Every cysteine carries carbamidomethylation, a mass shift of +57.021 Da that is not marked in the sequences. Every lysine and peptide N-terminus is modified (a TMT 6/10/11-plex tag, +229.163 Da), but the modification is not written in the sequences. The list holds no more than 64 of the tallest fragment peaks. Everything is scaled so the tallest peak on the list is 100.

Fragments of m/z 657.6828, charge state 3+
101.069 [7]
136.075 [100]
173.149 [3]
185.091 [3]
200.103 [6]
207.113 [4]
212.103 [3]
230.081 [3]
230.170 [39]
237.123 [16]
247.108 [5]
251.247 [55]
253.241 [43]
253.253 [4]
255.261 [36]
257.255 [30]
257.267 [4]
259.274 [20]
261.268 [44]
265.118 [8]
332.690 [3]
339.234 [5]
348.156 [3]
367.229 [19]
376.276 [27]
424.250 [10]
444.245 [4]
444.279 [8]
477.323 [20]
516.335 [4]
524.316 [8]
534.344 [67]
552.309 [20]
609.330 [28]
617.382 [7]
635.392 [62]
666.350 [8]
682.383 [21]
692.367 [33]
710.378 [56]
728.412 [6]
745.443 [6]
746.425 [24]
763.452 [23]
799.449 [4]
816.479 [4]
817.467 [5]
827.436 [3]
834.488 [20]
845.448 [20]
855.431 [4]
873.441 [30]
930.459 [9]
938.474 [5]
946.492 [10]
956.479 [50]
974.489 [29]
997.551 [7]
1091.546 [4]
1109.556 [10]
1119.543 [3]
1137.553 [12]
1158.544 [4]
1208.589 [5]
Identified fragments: 101.069 immonium Q | 136.075 immonium Y | 200.103 internal-AQ | 230.170 intact tag | 237.123 internal-TY-CO | 247.108 internal-TY-H2O | 265.118 internal-TY | 339.234 a1 | 367.229 b1 | 376.276 y1 | 424.250 b2 | 477.323 y2 | 516.335 y3-H2O | 524.316 a3 | 534.344 y3 | 552.309 b3 | 609.330 b4 | 617.382 y4-H2O | 635.392 y4 | 682.383 a5 | 692.367 b5-H2O | 710.378 b5 | 745.443 y5-H2O | 746.425 y5-NH3 | 763.452 y5 | 816.479 y6-H2O | 817.467 y6-NH3 | 834.488 y6 | 845.448 a6 | 855.431 b6-H2O | 873.441 b6 | 946.492 a7 | 956.479 b7-H2O | 974.489 b7 | 997.551 y7 | 1109.556 a8 | 1119.543 b8-H2O | 1137.553 b8 | 1208.589 b9
Proposed peptide: HGQGTYTYAQTGTK, 0.99
Elemental formula: C81[13C]8H137N21[15N]2O27; Precursor error: +0.1 ppm; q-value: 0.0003; Organism: Mytilus galloprovincialis; Observed mass: 1970.027 Da

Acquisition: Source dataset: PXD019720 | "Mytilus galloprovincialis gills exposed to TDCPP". Taxon: Mytilus galloprovincialis. Sample conditions: run type: fraction series; material: gills; mixed conditions: control, solvent control (acetone) and TDCPP 10 µg/L at 7 and 28 days; extract: high pH reversed-phase peptide fraction; fraction: fraction 4. Digestion: trypsin. Measurements were performed with LTQ Orbitrap Elite as the instrument.